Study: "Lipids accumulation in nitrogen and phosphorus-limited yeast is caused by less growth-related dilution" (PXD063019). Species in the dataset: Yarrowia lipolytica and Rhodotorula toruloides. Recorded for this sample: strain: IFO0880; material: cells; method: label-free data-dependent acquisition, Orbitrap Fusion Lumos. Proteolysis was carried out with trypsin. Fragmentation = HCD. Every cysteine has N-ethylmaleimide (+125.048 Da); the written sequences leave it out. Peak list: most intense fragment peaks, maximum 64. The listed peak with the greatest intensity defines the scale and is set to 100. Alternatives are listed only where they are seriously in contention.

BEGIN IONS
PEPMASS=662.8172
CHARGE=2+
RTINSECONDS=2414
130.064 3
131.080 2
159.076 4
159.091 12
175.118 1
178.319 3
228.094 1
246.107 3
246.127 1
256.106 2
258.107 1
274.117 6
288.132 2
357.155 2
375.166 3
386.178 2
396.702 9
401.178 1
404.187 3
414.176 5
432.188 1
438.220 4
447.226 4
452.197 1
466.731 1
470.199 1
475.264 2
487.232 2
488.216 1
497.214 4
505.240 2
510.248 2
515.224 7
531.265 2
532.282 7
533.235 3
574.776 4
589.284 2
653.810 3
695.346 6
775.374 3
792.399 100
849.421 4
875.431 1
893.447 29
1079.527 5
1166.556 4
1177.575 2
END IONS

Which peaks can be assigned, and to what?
{"175.118": "y1", "475.264": "y5", "532.282": "y6", "695.346": "y7", "792.399": "y8", "396.702": "y8++", "893.447": "y9", "447.226": "y9++", "1079.527": "y10", "1166.556": "y11", "159.076": "b2", "246.107": "b3", "432.188": "b4", "533.235": "b5", "775.374": "y8-NH3", "875.431": "y9-H2O", "438.220": "y9-H2O++", "531.265": "y10-H2O++", "574.776": "y11-H2O++", "228.094": "b3-H2O", "414.176": "b4-H2O", "515.224": "b5-H2O", "131.080": "a2", "505.240": "a5", "653.810": "parent-H2O++", "256.106": "int. SW-H2O", "274.117": "int. SW", "288.132": "int. WT", "357.155": "int. SWT-H2O", "375.166": "int. SWT", "159.091": "imm W"}

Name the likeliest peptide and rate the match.
SASWTPYGGATAR (0.99)

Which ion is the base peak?
That's y8 at m/z 792.399, in other words the last 8 residues (PYGGATAR), charge 1+.